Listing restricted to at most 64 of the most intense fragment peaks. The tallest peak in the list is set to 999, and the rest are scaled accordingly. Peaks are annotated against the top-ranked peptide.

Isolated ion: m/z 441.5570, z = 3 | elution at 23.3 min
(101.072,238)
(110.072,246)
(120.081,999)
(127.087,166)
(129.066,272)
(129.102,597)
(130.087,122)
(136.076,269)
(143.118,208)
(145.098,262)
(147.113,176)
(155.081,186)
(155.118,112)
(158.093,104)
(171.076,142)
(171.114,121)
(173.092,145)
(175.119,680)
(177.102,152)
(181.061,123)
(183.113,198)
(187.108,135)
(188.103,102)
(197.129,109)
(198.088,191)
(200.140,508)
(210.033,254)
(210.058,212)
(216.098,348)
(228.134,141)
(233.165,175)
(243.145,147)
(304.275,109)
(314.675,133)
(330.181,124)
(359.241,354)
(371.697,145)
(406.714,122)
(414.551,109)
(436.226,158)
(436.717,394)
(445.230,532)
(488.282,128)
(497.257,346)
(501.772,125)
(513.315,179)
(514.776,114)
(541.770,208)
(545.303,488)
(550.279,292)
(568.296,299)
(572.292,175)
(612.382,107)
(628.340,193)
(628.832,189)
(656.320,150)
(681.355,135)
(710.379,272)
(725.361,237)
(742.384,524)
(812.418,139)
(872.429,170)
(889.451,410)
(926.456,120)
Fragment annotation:
175.12  y1+
497.26  y4+
568.30  y5+
812.42  y7+
406.71  y7++
926.46  y9+
171.11  b2+
158.09  y1-NH3+
436.23  b5-H2O+
143.12  a2+
101.07  Q immonium
110.07  H immonium
120.08  F immonium
Proposed sequence: IGPEGGPFAGQHR (99%)
Elemental formula: C58H87N19O17 | Calculated monoisotopic mass: 1321.6527 Da | Mass error: -2.7 ppm | Share of listed intensity explained: 25% | Protein: valine--tRNA ligase (TGGT1_253290, S7W1N6) | Residues: 405-417 | Organism: Toxoplasma gondii | Measured neutral mass: 1321.649 Da

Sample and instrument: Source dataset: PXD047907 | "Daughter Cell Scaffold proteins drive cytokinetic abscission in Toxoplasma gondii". Derived from Toxoplasma gondii GT1. The sample: material: tachyzoites. Proteins were proteolysed with trypsin. Instrument of acquisition: Q Exactive.